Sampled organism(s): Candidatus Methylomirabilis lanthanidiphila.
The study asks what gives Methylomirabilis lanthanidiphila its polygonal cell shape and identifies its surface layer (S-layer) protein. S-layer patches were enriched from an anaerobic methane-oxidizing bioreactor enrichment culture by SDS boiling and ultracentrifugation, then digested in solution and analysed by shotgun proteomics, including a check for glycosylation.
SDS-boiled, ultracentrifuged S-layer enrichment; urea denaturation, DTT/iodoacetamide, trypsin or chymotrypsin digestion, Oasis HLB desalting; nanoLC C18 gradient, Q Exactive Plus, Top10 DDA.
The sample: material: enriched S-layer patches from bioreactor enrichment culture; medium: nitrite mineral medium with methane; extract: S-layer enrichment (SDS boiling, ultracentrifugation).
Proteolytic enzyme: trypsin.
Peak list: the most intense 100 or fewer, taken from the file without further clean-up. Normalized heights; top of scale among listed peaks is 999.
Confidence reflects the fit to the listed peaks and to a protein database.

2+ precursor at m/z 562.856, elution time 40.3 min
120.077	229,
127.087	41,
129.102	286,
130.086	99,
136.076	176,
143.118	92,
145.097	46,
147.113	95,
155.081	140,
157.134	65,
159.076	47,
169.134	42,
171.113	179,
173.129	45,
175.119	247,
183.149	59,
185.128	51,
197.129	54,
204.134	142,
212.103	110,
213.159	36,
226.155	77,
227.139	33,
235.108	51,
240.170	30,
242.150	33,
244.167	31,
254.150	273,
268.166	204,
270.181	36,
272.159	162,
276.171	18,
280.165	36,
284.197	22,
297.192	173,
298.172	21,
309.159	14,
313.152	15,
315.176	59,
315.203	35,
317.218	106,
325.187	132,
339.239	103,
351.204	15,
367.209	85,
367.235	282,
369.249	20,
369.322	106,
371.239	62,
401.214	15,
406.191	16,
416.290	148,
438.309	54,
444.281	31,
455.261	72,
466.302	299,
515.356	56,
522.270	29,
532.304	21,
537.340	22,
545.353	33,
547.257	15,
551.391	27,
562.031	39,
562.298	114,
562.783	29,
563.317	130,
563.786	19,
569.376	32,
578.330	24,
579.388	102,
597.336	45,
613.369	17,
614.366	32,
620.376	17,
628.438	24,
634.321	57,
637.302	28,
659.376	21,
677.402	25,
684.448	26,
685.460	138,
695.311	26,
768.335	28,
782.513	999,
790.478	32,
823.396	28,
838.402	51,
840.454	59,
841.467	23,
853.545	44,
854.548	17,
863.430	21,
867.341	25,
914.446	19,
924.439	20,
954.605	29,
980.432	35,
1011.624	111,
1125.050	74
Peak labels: 782.51 = y(8); 466.30 = internal PGLVV; 129.10 = y(1)-H2O; 367.24 = internal PGLV; 254.15 = b(3)-H2O; 268.17 = internal PGL; 171.11 = b(2); 272.16 = b(3); 416.29 = y(4); 204.13 = y(2); 685.46 = y(7); 325.19 = b(4)-H2O; 1011.62 = y(11); 317.22 = y(3); 579.39 = internal PGLVVI; 130.09 = y(1)-NH3; 147.11 = y(1); 143.12 = a(2); 515.36 = y(5); 853.55 = y(9); 270.18 = internal GLV; 790.48 = b(9)-H2O; 244.17 = a(3); 954.61 = y(10); 628.44 = y(6); 369.25 = internal GLVV; 854.55 = y(9) M+1
Best candidate: IGTAPGLVVIGK (confidence 99%)
PTMs: none | Molecular formula: C52H93N13O14 | Bonds covered: 11 of 11 | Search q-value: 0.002 | Protein match: IPTL-CTERM protein sorting domain-containing protein (MELA_00855, A0A564ZIL9) | Location: 194-205 | Measured neutral mass: 1123.697 Da | Peptide ends: one end was not made by the enzyme